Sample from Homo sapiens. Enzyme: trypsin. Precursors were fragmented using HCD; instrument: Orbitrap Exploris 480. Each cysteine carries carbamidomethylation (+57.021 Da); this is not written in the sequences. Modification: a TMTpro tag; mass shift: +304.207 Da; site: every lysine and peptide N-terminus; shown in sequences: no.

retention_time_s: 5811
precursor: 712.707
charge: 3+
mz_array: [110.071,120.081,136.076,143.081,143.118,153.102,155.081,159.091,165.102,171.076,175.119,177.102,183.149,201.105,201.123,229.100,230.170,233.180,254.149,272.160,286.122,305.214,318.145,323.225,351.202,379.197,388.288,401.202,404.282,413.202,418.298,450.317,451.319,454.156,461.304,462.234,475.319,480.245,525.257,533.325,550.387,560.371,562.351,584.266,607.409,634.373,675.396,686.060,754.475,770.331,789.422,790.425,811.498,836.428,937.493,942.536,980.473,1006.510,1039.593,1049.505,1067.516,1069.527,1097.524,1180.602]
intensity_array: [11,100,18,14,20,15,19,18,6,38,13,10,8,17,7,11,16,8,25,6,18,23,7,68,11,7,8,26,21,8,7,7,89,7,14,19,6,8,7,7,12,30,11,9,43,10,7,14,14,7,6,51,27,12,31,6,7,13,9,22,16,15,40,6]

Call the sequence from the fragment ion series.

The precursor appears at m/z 712.707 with charge 3+; its neutral mass is 2135.099 Da.

y series, reading in from the C-terminus, initial value water plus a proton (19.018):
y1 451.319: +432.301 = K(+304.21)
y2 550.387: +99.068 = V
y3 607.409: +57.022 = G
y4 754.475: +147.066 = F
y5 811.498: +57.023 = G
y6 942.536: +131.038 = M
y7 1039.593: +97.057 = P
From the final y ion to the whole peptide (MH+): 1096.51 = an unassigned stretch

Starting from a proton (1.007), the b series reads from the N-terminus:
b1 404.282: +403.275 = V with the terminal +304.21
b2 461.304: +57.022 = G
b3 560.371: +99.067 = V
b4 675.396: +115.025 = possibly D
b5 790.425: +115.029 = D
b6 937.493: +147.068 = F
b7 1097.524: +160.031 = C(+57.02)

Putting the steps together: VGV[115.025]DFCPMGFGVK. This is not a full sequence.

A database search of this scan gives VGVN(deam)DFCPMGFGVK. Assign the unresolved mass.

N(deam) weighs 115.027, for the gap of 115.025.
The peptide's calculated mass is 2135.104 Da.

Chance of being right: 0.99
Fragment annotation: 120.081 = imm F, 201.105 = int. PM-CO, 229.100 = int. PM, 286.122 = int. PMG, 305.214 = cleaved tag, 404.282 = b1+, 451.319 = y1+, 461.304 = b2+, 550.387 = y2+, 560.371 = b3+, 607.409 = y3+, 675.396 = b4+, 754.475 = y4+, 790.425 = b5+, 811.498 = y5+, 937.493 = b6+, 942.536 = y6+, 1039.593 = y7+, 1069.527 = a7+, 1097.524 = b7+